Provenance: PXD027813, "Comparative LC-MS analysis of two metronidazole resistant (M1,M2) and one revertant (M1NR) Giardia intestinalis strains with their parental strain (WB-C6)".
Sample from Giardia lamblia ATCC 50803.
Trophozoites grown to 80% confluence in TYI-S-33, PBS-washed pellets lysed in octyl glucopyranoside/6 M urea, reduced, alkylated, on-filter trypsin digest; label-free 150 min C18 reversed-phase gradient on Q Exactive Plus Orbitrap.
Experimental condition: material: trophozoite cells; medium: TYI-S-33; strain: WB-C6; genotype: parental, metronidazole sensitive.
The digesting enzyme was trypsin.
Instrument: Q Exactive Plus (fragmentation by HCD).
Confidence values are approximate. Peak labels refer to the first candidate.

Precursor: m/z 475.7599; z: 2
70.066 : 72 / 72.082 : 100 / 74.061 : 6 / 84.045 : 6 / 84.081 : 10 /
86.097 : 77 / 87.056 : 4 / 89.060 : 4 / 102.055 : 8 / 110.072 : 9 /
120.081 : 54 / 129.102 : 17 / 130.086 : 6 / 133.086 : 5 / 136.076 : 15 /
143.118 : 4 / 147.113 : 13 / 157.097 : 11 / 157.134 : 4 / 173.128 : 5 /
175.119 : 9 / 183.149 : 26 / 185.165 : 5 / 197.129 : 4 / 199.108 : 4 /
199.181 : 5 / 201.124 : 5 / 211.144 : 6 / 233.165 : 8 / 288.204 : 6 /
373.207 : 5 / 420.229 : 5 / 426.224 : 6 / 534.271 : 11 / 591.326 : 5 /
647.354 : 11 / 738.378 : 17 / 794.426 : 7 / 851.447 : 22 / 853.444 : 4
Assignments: {"V immonium": 72.082, "K-NH3 immonium": 84.081, "L/I immonium": 86.097, "N immonium": 87.056, "F immonium": 120.081, "a2": 129.102, "y1-NH3": 130.086, "y1": 147.113, "b2": 157.097, "y3": 420.229, "y7++": 426.224, "y4": 534.271, "y5": 647.354, "y6": 794.426, "y7": 851.447}
Leading candidate: VGFLNC[+57.0215]IK [firm]
Modifications: carbamidomethylation on C6
Calculated monoisotopic mass: 949.5055 Da
Intensity explained: 59%
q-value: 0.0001
Protein match: Importin beta (GL50803_0015106, A8B9C0)
Position in protein: 154-161
Protein's organism: Giardia intestinalis
Residues whose order the peaks leave open: C6-I7